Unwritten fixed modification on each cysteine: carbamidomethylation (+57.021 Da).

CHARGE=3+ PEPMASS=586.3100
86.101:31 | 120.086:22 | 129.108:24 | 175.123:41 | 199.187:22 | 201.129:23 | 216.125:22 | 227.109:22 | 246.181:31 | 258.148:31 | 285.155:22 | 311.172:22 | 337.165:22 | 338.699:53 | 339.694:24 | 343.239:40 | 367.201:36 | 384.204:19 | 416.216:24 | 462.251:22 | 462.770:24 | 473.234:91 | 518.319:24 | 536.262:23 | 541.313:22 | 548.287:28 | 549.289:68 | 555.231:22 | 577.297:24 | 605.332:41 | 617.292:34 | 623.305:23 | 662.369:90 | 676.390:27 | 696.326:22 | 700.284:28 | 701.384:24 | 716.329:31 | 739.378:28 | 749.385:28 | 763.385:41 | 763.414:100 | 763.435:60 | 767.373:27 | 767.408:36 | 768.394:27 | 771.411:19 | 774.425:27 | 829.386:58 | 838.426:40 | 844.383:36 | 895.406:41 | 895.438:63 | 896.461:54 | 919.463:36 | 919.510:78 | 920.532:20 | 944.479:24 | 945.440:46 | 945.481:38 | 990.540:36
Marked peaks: y4 = 462.251, y5 +S = 549.289, y6 +I = 662.369, y7 +T = 763.414, y9 +GV = 919.510, y10 +A = 990.540, b7 = 767.373, b7^2+ = 384.204, b8 +A = 838.426, b9 +G = 895.438, b11^2+ +VT = 548.287, y2-H2O = 258.148, b7-H2O = 749.385
Best hit: HIVVSCAAGVTISSVEK, probability 90%
Modifications: only the fixed ones
Formula: C75H129N21O25S
Calculated monoisotopic mass: 1755.9189 Da
Precursor error: -6.1 ppm
Bond coverage: 7 of 16
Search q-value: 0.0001
Protein match: Pyrroline-5-carboxylate reductase 2 (PYCR2, Q96C36)
Taxon: Homo sapiens

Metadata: Sample from Homo sapiens. Recorded for this sample: strain: induced pluripotent stem cell line 606A1, passage 46; material: cell lysate. Enzymatic digestion was performed using trypsin. Source instrument: TripleTOF 5600.